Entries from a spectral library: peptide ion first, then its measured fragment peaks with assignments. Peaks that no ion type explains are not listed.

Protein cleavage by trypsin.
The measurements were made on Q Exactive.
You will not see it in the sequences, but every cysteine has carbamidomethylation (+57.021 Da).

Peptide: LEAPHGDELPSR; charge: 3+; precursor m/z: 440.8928
342.178  12% = y3-17, 472.286  9% = y4, 504.246  78% = y9^2, 539.771  66% = y10^2
595.279  31% = y11-18^2, 601.333  15% = y5, 773.375  63% = y7, 821.373  8% = a8
831.358  17% = b8-18, 849.375  9% = b8, 1207.568  100% = y11
Probability: 99%

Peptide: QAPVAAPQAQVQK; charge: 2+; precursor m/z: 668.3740
268.168  72% = int(APV), 280.130  23% = b3-17, 379.199  50% = b4-17, 449.252  59% = b5-18
450.235  29% = b5-17, 502.300  17% = y4, 521.272  17% = b6-17, 568.821  33% = y11^2
573.339  18% = y5, 659.372  46% = p-18^2, 798.442  100% = y7, 869.488  26% = y8
923.493  21% = y9-17, 940.513  79% = y9, 1136.643  100% = y11
Probability: 99%

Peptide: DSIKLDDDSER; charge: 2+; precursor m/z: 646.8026
288.161  2% = a3, 391.193  3% = y3, 426.229  3% = b4-18, 506.222  2% = y4
539.317  2% = b5-18, 545.776  3% = y9^2, 557.329  10% = b5, 638.298  7% = p-17^2
736.271  5% = y6, 849.352  19% = y7, 902.399  2% = b8, 960.430  1% = y8-17
977.449  9% = y8, 1101.464  1% = b10-17, 1292.600  100% = p
Probability: 99%

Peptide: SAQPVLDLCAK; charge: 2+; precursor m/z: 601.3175
378.186  7% = y3, 458.249  3% = y8^2, 491.260  16% = y4, 513.276  6% = y9-18^2
522.286  6% = y9^2, 592.309  10% = p-18^2, 606.295  7% = y5, 719.363  3% = y6
915.496  100% = y8, 1026.542  5% = y9-17
Probability: 99%